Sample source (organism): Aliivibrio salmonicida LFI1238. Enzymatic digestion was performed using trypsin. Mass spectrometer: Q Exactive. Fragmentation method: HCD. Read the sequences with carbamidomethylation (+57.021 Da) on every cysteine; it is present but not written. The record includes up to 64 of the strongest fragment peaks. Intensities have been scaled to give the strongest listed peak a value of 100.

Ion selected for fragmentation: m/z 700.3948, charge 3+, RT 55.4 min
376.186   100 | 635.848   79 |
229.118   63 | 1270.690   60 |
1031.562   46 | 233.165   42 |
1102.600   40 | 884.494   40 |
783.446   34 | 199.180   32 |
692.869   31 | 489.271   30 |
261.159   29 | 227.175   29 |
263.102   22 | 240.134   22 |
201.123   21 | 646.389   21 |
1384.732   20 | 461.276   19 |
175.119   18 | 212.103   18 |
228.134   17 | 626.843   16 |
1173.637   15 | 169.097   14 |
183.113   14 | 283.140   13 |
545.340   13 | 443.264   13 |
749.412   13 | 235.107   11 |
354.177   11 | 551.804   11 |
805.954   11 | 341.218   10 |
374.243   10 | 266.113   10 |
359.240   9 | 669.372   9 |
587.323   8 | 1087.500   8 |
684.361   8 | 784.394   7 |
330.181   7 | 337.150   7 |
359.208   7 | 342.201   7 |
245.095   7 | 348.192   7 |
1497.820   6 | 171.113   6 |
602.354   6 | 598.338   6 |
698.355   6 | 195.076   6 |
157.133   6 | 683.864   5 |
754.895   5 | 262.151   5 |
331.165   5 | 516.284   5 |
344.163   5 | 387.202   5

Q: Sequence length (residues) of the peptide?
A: It has 19 residues.

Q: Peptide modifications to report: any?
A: None to report.

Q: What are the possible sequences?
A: IDFIIINPAAFTHTSVALR (0.99)

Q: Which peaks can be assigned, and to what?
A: {"175.119": "y1", "359.240": "y3", "545.340": "y5", "646.389": "y6", "783.446": "y7", "884.494": "y8", "1031.562": "y9", "516.284": "y9++", "1102.600": "y10", "551.804": "y10++", "1173.637": "y11", "587.323": "y11++", "1270.690": "y12", "635.848": "y12++", "1384.732": "y13", "692.869": "y13++", "1497.820": "y14", "749.412": "y14++", "805.954": "y15++", "229.118": "b2", "376.186": "b3", "489.271": "b4", "602.354": "b5", "626.843": "y12-H2O++", "683.864": "y13-H2O++", "684.361": "y13-NH3++", "201.123": "a2", "348.192": "a3", "461.276": "a4", "169.097": "internal PA", "199.180": "internal II-CO", "212.103": "internal NP", "227.175": "internal II", "228.134": "internal IN", "233.165": "internal FI-CO", "235.107": "internal DF-CO", "240.134": "internal PAA", "261.159": "internal FI", "263.102": "internal DF", "283.140": "internal NPA", "341.218": "internal IIN", "354.177": "internal NPAA", "374.243": "internal FII", "387.202": "internal PAAF"}
Further peaks fit a co-eluting peptide: GITPM[+15.9949]VVDAIDSTDAFYLR, charge 3, m/z 700.68; its peaks: b2 171.113, y4 598.338, y5 669.372, y6 784.394, y9 1087.500